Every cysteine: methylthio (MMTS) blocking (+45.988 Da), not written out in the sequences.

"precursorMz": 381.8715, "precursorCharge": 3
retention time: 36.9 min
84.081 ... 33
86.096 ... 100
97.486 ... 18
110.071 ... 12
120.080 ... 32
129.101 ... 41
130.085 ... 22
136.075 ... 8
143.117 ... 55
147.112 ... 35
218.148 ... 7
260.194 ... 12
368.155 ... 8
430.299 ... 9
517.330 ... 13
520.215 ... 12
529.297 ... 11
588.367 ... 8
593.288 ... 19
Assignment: HTESTASGIIK
Conf.: 99%
Mods: none
Calculated mass: 1142.5932 Da
Precursor mass error: -0.4 ppm
Backbone bonds with an ion: 6 of 10
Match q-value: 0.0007
Protein match: Actin cytoskeleton-regulatory complex protein SLA1 (SLA1, P32790)
Residues: 418-428
Precursor neutral mass: 1142.593 Da
Marked peaks:
* 147.112 = y1
* 260.194 = y2
* 430.299 = y4
* 517.330 = y5
* 588.367 = y6
* 368.155 = b3
* 129.101 = y1-H2O
* 130.085 = y1-NH3
* 84.081 = immonium K-NH3
* 86.096 = immonium L/I
* 110.071 = immonium H

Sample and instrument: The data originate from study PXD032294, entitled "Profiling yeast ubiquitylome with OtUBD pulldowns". The biological material was derived from Saccharomyces cerevisiae. Yeast grown in YPD to mid-log phase and lysed by cryogrinding with NEM. Lysate was native or urea-denatured, then pulled down with OtUBD or control resin and eluted with glycine pH 2.5. Proteins were MMTS-alkylated, trypsin-digested and analysed by LC-MS/MS on a Q Exactive. Recorded for this sample: material: whole cell lysate, affinity pulldown eluate; medium: YPD; time: mid-exponential phase. The digesting enzyme was trypsin. Spectra were acquired on Q Exactive.